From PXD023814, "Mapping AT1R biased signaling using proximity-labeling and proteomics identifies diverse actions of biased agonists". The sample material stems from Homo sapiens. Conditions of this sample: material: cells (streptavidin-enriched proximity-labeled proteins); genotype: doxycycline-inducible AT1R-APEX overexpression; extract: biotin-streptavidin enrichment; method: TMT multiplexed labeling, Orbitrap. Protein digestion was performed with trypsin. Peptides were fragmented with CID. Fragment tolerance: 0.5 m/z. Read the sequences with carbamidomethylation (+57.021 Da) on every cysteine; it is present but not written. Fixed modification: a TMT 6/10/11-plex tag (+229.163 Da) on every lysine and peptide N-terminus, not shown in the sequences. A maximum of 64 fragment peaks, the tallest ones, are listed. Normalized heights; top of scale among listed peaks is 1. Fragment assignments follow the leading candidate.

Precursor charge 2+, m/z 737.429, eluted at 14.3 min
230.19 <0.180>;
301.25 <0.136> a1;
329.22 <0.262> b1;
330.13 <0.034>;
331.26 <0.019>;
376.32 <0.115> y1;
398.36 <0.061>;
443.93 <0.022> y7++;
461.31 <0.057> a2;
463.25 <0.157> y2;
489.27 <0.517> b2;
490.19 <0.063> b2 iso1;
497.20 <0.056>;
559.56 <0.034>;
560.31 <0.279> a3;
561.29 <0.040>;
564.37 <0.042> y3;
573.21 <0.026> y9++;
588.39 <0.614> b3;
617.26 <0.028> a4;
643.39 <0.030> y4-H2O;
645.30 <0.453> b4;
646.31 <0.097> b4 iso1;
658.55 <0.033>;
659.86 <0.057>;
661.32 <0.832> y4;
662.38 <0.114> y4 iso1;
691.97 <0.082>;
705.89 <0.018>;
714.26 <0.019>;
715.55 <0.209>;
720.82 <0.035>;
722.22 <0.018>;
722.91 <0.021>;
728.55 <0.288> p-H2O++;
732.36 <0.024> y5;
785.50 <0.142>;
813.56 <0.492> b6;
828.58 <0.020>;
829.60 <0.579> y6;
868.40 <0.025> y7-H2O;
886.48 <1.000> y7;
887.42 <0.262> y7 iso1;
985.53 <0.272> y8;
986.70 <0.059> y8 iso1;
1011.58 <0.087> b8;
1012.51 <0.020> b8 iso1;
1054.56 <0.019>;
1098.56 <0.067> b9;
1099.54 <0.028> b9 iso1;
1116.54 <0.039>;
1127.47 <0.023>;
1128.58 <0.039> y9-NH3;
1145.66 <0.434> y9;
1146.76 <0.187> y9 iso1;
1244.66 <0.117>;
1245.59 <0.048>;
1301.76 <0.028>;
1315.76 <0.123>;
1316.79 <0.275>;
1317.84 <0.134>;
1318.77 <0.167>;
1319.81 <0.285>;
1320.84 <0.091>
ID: VCVGPAPTSK (secure)
Modifications: only the fixed ones | Elemental formula: C59[13C]8H114N14[15N]2O18S | Protein match: Propionyl-CoA carboxylase alpha chain, mitochondrial (PCCA, P05165) | Species: Homo sapiens | Measured neutral mass: 1472.843 Da | Order taken from the database: none